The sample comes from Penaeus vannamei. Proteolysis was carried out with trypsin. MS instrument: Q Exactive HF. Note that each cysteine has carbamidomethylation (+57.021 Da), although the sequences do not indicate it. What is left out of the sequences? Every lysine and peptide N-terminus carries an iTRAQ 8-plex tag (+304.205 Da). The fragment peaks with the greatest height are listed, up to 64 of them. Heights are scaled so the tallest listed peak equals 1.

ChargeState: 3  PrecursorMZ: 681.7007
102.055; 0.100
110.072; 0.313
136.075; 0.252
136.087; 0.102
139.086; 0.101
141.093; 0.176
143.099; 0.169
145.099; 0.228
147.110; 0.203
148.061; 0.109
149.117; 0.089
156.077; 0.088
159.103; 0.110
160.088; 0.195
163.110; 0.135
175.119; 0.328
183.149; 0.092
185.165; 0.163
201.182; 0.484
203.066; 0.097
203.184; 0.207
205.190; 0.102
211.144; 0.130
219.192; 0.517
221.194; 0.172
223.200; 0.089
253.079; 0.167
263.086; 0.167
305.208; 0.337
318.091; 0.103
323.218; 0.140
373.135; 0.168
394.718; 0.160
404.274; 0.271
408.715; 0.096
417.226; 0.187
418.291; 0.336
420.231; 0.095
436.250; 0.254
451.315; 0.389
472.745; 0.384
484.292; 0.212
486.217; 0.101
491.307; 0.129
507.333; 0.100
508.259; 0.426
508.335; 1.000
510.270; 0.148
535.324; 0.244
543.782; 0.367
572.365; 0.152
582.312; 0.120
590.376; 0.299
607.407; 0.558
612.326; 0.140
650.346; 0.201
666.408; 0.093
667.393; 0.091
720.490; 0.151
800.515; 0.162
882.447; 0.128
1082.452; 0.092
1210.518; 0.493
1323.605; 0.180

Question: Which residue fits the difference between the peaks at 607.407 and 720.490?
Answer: The distance between the peaks is 113.083, which fits the residue mass of leucine or isoleucine (L/I), 113.084.

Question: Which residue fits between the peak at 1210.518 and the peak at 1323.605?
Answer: Between the peaks lies a gap of 113.087, matching leucine or isoleucine (L/I), for which the residue mass is 113.084.

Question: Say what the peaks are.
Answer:
451.315 → y1
508.335 → y2
607.407 → y3
720.490 → y4
436.250 → b1
535.324 → b2
650.346 → b3
1082.452 → b7
1210.518 → b9
1323.605 → b10
491.307 → y2-NH3
590.376 → y3-NH3
507.333 → a2
318.091 → internal N(+0.98)SN(+0.98)

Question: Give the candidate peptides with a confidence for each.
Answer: MVN(+0.98)SN(+0.98)DDAGLLVGK
Match probability: 99%
Not ruled out: none

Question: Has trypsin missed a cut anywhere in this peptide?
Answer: No missed cleavages.

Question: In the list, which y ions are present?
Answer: y1, y2, y3 and y4.